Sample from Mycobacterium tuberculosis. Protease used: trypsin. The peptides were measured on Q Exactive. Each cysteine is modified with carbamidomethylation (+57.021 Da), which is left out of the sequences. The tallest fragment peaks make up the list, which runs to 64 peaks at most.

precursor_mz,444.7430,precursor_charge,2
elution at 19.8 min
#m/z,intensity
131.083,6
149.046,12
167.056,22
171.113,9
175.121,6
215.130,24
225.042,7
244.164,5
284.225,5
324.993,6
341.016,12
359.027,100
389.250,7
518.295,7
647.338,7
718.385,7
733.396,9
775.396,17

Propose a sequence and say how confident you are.
LGAEEITR (prob. 0.99)

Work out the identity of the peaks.
775.396	y7
171.113	b2
389.250	y3
518.295	y4
647.338	y5
175.121	y1

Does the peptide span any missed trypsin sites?
No missed cleavages.

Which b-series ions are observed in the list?
b2.